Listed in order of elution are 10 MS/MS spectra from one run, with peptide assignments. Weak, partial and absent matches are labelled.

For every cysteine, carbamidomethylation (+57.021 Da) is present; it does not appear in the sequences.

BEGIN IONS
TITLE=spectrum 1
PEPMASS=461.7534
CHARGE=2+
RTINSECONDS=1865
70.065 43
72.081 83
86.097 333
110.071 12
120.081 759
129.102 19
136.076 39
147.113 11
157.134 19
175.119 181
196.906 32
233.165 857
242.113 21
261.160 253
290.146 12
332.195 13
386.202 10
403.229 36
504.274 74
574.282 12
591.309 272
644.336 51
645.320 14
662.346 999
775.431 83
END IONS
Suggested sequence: FLASTLDR [0.99]
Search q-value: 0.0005; Termini: one end was not made by the enzyme
Fragment annotation: y1 at 175.119 | y2 at 290.146 | y3 at 403.229 | y4 at 504.274 | y5 at 591.309 | y6 at 662.346 | y7 at 775.431 | b2 at 261.160 | b3 at 332.195 | y3-NH3 at 386.202 | y5-NH3 at 574.282 | y6-H2O at 644.336 | y6-NH3 at 645.320 | a2 at 233.165 | imm(L/I) at 86.097 | imm(F) at 120.081

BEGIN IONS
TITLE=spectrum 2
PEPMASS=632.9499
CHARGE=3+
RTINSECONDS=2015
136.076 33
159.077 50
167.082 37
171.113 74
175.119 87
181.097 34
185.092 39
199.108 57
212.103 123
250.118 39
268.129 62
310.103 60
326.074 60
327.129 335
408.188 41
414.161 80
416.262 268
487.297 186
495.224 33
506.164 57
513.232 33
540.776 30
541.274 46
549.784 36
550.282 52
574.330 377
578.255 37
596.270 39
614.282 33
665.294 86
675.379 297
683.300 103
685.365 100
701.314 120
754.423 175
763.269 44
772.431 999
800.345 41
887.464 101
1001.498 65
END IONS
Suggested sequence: TGS(+79.97)PTSTSPNDPTSAGAIR [0.90]
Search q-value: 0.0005
Fragment annotation: y1 at 175.119 | y4 at 416.262 | y5 at 487.297 | y6 at 574.330 | y7 at 675.379 | y8 at 772.431 | y9 at 887.464 | y10 at 1001.498 | y11++ at 549.784 | b2 at 159.077 | b3 at 326.074 | y8-H2O at 754.423 | y11-H2O++ at 540.776 | y11-NH3++ at 541.274 | b5-H2O at 506.164 | b6-H3PO4 at 513.232 | b7-H3PO4 at 614.282 | b8-H3PO4 at 701.314 | int. SP-H2O at 167.082 | int. PT-CO at 171.113 | int. PT-H2O at 181.097 | int. SP at 185.092 | int. PT at 199.108 | int. PN at 212.103 | int. PND at 327.129 | int. SPND at 414.161

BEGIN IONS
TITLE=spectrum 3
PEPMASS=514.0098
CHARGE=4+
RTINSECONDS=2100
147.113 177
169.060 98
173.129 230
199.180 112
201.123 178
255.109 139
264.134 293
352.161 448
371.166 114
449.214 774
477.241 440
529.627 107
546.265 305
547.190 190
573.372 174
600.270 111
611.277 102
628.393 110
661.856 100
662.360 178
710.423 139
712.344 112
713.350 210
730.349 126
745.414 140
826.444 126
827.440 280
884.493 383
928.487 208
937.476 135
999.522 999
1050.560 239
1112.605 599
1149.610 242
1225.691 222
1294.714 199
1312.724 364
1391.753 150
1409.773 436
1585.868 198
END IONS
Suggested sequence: ANS(+79.97)PPPPSLIDSSHALNKK [0.95]
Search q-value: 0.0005
Fragment annotation: y1 at 147.113 | y5 at 573.372 | y8 at 884.493 | y9 at 999.522 | y10 at 1112.605 | y11 at 1225.691 | y12 at 1312.724 | y13 at 1409.773 | b5 at 547.190 | y12-H2O at 1294.714 | y13-H2O at 1391.753 | y15-H2O at 1585.868 | b2-NH3 at 169.060 | b3-H3PO4 at 255.109 | b4-H3PO4 at 352.161 | b5-H3PO4 at 449.214 | b6-H3PO4 at 546.265 | b8-H3PO4 at 730.349 | int. SL-CO at 173.129 | int. SL at 201.123

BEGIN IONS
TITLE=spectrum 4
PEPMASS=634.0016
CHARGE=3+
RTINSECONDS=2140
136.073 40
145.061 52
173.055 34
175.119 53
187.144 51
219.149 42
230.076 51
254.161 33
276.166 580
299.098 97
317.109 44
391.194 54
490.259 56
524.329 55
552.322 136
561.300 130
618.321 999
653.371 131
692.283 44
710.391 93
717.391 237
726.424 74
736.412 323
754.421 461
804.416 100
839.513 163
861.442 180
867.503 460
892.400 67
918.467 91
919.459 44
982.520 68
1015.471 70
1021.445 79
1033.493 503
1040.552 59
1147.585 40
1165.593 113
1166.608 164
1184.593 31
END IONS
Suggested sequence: RPQGITTIN(+0.98)GGSVGAVDTR [0.99]
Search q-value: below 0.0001
Fragment annotation: y1 at 175.119 | y2 at 276.166 | y3 at 391.194 | y4 at 490.259 | y5 at 561.300 | y6 at 618.321 | y7 at 717.391 | y8 at 804.416 | y9 at 861.442 | y10 at 918.467 | y11 at 1033.493 | b2 at 254.161 | b5 at 552.322 | b6 at 653.371 | b7 at 754.421 | b8 at 867.503 | b9 at 982.520 | y11-H2O at 1015.471 | b7-H2O at 736.412 | b12-H2O at 1165.593 | a5 at 524.329 | a7 at 726.424 | a8 at 839.513 | int. GS at 145.061 | int. N(+0.98)G at 173.055 | int. N(+0.98)GG at 230.076 | int. N(+0.98)GGS at 317.109

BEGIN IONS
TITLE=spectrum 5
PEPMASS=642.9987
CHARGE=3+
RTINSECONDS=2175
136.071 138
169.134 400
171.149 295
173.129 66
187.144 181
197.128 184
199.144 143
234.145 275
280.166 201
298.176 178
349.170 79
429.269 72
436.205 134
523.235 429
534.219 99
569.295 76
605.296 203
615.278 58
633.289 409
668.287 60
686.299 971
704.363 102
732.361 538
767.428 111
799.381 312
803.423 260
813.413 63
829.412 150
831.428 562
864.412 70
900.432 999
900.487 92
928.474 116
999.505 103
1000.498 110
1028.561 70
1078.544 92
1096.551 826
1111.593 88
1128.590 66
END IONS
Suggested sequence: VVKEM(+15.99)EVPVTIYSSDSK [0.99]
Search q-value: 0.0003; Termini: one end was not made by the enzyme
Fragment annotation: y2 at 234.145 | y3 at 349.170 | y4 at 436.205 | y5 at 523.235 | y6 at 686.299 | y7 at 799.381 | y8 at 900.432 | y9 at 999.505 | y10 at 1096.551 | b2 at 199.144 | b6 at 732.361 | b7 at 831.428 | b8 at 928.474 | b10 at 1128.590 | y6-H2O at 668.287 | y10-H2O at 1078.544 | b7-CH4SO at 767.428 | b7-H2O at 813.413 | a2 at 171.149 | a6 at 704.363 | a8 at 900.487 | int. VP-CO at 169.134 | int. VP at 197.128 | int. PVT-H2O at 280.166 | int. PVT at 298.176 | int. KEM(+15.99)E at 534.219

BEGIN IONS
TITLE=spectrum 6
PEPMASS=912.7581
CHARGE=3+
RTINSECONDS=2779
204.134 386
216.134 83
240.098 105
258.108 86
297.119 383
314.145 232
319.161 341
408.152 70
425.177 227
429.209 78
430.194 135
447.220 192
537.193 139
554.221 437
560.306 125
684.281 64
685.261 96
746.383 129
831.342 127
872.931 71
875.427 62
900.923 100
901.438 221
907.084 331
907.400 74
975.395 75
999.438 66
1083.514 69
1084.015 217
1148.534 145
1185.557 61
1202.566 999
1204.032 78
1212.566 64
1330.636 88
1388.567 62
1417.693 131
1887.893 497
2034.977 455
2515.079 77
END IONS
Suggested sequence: QGQQEMFSGPTQSKPTEEWIQN(+0.98)GK [0.99]
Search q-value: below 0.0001
Fragment annotation: y2 at 204.134 | y3 at 319.161 | y4 at 447.220 | y5 at 560.306 | y6 at 746.383 | y7 at 875.427 | y10 at 1202.566 | y12 at 1417.693 | y17 at 1887.893 | y18 at 2034.977 | y19++ at 1083.514 | b3 at 314.145 | y4-NH3 at 430.194 | y7-H2O++ at 429.209 | b3-NH3 at 297.119 | b4-NH3 at 425.177 | b5-NH3 at 554.221 | b6-H2O at 684.281 | b6-NH3 at 685.261 | b7-H2O at 831.342 | b9-H2O at 975.395 | parent-NH3+++ at 907.084 | int. SK at 216.134 | int. QE-H2O at 240.098 | int. QE at 258.108

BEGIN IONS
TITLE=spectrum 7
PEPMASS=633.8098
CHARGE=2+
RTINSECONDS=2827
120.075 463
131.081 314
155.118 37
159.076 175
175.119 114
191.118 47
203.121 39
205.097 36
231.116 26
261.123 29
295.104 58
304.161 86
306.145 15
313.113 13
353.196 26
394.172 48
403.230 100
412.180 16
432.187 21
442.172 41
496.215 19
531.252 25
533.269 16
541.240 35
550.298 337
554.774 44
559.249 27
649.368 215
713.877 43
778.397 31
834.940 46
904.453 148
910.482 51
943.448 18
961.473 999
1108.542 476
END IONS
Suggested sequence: SAFGN(-17.03)GTVFVER [0.75]
Fragment annotation: y1 at 175.119 | y2 at 304.161 | y3 at 403.230 | y4 at 550.298 | y5 at 649.368 | y8 at 904.453 | y9 at 961.473 | y10 at 1108.542 | y10++ at 554.774 | b2 at 159.076 | b3 at 306.145 | y4-NH3 at 533.269 | b5-H2O at 442.172 | a2 at 131.081 | int. FG at 205.097 | int. GN(-17.03)GT at 313.113

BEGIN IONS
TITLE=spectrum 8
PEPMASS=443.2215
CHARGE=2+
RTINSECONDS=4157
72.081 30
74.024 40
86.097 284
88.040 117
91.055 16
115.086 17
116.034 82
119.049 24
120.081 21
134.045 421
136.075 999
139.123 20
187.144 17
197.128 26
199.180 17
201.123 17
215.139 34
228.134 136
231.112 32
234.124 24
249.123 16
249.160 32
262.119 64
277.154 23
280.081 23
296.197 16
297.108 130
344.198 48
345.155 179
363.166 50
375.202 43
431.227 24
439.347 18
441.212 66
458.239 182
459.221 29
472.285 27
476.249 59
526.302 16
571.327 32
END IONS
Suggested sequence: INFTLYD [0.95]
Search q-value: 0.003; Termini: one end was not made by the enzyme
Fragment annotation: y1 at 134.045 | y2 at 297.108 | b2 at 228.134 | b3 at 375.202 | b4 at 476.249 | y1-H2O at 116.034 | b4-H2O at 458.239 | b4-NH3 at 459.221 | b5-H2O at 571.327 | int. TL-CO at 187.144 | int. TL-H2O at 197.128 | int. TL at 215.139 | int. FT-H2O at 231.112 | int. NF-CO at 234.124 | int. FT at 249.123 | int. LY-CO at 249.160 | int. NF at 262.119 | int. LY at 277.154 | int. NFT-H2O at 345.155 | int. NFT at 363.166 | imm(L/I) at 86.097 | imm(D) at 88.040 | imm(F) at 120.081 | imm(Y) at 136.075

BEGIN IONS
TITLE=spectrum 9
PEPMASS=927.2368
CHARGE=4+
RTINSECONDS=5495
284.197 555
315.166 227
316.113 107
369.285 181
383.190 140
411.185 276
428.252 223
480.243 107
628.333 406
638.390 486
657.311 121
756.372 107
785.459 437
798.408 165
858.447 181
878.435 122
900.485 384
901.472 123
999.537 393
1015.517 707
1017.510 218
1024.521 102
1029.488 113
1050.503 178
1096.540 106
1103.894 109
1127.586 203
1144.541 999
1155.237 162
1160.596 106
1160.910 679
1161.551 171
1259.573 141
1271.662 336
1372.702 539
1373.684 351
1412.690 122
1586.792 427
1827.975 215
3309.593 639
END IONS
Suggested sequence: LIGLSANTLGSHEGWINDIKDVTGSQVDFPIIAD(-18.01)K [0.40]
Fragment annotation: y3 at 315.166 | y4 at 428.252 | y6 at 638.390 | y7 at 785.459 | y8 at 900.485 | y9 at 999.537 | y12 at 1271.662 | y13 at 1372.702 | y15 at 1586.792 | y17 at 1827.975 | y31 at 3309.593 | y31+++ at 1103.894 | y33+++ at 1160.596 | b3 at 284.197

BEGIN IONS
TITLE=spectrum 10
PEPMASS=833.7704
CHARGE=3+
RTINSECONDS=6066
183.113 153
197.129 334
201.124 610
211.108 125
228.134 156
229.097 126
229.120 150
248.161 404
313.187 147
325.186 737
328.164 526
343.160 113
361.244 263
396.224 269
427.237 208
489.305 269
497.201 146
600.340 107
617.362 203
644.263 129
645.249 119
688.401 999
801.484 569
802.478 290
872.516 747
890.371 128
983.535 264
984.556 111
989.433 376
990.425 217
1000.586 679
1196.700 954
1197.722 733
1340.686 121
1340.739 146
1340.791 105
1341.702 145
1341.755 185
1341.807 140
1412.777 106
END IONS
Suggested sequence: EVNN(+0.98)GFPMVVAGSPVQAIAQQLTK [0.85]
Fragment annotation: y2 at 248.161 | y3 at 361.244 | y4 at 489.305 | y5 at 617.362 | y6 at 688.401 | y7 at 801.484 | y8 at 872.516 | y9 at 1000.586 | y11 at 1196.700 | y13 at 1340.739 | b2 at 229.120 | b3 at 343.160 | b8 at 890.371 | b9 at 989.433 | y5-NH3 at 600.340 | y9-NH3 at 983.535 | b2-H2O at 211.108 | b5-H2O at 497.201 | b6-H2O at 644.263 | b6-NH3 at 645.249 | a2 at 201.124 | int. PV at 197.129 | int. VQ at 228.134 | int. QAI at 313.187 | int. PVQ at 325.186 | int. AQQ at 328.164 | int. PVQA at 396.224 | int. PMVV at 427.237

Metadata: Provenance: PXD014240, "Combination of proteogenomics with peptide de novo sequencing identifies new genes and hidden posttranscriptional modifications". This one is from Sordaria macrospora. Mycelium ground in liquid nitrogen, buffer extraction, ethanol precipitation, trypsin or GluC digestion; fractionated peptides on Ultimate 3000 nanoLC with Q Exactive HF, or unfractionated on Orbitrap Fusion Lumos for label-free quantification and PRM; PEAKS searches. Experimental condition: strain: R19027 (wild type); genotype: wild type; genome: PRJNA391581; material: mycelium; time: 7 days; medium: BMM liquid medium; method: trypsin digestion, pH 8. Digested with trypsin.